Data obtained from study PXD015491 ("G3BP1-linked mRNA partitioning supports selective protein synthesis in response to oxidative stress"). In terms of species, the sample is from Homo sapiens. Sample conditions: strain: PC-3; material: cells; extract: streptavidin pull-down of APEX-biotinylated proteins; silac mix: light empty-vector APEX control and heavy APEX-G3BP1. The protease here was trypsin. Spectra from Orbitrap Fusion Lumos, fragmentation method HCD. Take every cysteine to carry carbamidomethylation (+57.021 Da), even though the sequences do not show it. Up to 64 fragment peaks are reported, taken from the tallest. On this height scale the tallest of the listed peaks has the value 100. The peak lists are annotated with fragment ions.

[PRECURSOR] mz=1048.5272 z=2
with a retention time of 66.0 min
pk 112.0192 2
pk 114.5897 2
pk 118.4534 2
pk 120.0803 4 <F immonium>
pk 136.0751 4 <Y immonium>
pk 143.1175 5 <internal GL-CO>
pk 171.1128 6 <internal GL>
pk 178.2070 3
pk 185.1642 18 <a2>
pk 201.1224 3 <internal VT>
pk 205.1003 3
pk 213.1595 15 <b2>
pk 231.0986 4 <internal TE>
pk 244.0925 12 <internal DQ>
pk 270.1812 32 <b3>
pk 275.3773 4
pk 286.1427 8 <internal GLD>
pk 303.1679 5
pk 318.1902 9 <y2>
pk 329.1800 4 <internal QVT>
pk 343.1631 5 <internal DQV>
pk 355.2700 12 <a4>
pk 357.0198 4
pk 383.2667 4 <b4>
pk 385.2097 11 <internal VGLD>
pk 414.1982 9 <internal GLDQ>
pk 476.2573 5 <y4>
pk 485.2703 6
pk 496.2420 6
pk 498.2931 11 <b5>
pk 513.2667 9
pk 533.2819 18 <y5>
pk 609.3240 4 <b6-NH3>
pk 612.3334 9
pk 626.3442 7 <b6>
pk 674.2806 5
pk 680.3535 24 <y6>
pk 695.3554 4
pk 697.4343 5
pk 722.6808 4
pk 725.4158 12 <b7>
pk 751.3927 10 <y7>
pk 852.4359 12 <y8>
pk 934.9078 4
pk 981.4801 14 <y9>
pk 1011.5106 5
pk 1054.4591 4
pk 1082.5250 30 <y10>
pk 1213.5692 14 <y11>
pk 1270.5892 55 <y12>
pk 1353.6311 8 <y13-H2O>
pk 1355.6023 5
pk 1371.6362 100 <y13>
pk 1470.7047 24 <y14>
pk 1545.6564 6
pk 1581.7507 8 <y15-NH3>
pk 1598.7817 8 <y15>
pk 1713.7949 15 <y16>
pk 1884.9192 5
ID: IVGLDQVTGMTETAFGSAYK[Label:13C(6)15N(2)], probability 0.99
PTMs: a heavy SILAC label on K20 | Formula: C86[13C]6H146N20[15N]2O31S | Theoretical neutral mass: 2095.0387 Da | Bonds covered: 16 of 19 | From protein: Myosin-10 (MYH10, P35580) | Observed mass: 2095.040 Da | Stretches of unproven order: I1-V2, S17-A18, Y19-K20